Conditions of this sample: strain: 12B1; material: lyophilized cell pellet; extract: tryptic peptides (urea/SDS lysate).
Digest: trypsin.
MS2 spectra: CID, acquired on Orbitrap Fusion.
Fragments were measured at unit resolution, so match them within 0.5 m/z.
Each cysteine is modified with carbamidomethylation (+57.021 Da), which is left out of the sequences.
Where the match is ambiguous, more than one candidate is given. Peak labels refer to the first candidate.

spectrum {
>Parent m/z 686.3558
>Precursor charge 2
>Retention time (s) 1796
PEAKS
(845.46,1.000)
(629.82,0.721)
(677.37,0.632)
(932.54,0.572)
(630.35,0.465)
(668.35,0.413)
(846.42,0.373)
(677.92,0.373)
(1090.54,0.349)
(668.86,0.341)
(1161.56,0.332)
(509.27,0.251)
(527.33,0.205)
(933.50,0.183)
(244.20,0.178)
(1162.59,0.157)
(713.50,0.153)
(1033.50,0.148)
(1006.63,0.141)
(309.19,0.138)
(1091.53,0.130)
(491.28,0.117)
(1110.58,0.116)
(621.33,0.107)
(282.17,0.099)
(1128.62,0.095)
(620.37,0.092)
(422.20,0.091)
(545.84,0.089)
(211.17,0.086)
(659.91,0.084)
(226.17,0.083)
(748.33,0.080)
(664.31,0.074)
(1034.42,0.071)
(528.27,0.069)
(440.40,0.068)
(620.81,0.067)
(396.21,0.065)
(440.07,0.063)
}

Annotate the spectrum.
y2 at 244.20 | y6 at 620.37 | y8 at 748.33 | y9 at 845.46 | y10 at 932.54 | y11 at 1033.50 | y12 at 1090.54 | y12++ at 545.84 | y13 at 1161.56 | y14++ at 629.82 | b2 at 211.17 | b3 at 282.17 | b5 at 440.40 | b6 at 527.33 | b13 at 1128.62 | y2-H2O at 226.17 | y14-H2O++ at 620.81 | b5-H2O at 422.20 | b6-H2O at 509.27 | b8-NH3 at 664.31 | b13-H2O at 1110.58 | p-H2O++ at 677.37 | b6 13C at 528.27 | y9 13C at 846.42 | y10 13C at 933.50 | y11 13C at 1034.42 | y12 13C at 1091.53 | y13 13C at 1162.59

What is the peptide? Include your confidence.
LPAGTSPGATSSTPK
ID confidence: 0.99

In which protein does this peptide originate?
Uncharacterized protein (AB1Y20_020005, A0AB34JSF3), residues 19 to 33.

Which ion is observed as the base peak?
That's y9 at m/z 845.46, in other words the last 9 residues (PGATSSTPK), charge 1+.

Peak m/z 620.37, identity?
Ion y6 is the peak at m/z 620.37: the last 6 residues (TSSTPK), charge 1+.